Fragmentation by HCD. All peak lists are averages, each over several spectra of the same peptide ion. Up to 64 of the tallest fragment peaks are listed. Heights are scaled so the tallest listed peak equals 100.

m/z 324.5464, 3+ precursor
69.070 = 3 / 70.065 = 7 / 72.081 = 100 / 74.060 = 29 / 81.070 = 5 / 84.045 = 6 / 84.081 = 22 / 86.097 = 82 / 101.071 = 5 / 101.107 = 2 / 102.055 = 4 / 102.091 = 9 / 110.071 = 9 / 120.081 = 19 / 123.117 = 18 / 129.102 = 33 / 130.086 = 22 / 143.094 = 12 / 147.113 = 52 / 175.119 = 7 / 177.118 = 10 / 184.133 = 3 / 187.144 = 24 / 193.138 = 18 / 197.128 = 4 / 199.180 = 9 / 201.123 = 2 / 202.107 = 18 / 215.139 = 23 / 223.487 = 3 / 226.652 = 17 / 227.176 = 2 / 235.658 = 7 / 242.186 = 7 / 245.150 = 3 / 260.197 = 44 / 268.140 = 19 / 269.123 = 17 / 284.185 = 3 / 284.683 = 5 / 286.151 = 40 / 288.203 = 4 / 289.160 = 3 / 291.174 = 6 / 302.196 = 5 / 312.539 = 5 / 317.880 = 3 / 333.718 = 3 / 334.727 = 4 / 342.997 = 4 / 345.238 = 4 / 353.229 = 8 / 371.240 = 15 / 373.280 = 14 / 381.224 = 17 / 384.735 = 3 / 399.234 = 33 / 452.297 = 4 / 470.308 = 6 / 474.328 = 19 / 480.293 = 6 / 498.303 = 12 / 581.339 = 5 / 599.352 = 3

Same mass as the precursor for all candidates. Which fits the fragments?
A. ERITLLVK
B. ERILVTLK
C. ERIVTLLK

Best fit: C

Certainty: 0.99
Marked peaks:
mz,ion
147.113,y1
74.060,y1^2
260.197,y2
373.280,y3
187.144,y3^2
474.328,y4
286.151,b2
399.234,b3
498.303,b4
599.352,b5
129.102,y1-H2O
130.086,y1-NH3
242.186,y2-H2O
268.140,b2-H2O
269.123,b2-NH3
381.224,b3-H2O
480.293,b4-H2O
581.339,b5-H2O
291.174,b5-H2O^2
102.055,a1
371.240,a3
470.308,a4
197.128,TL-H2O internal
199.180,LL-CO internal
201.123,VT internal
215.139,TL internal
227.176,LL internal
72.081,imm(V)
84.045,imm(E-H2O)
84.081,imm(K-NH3)
86.097,imm(L/I)
101.107,imm(K)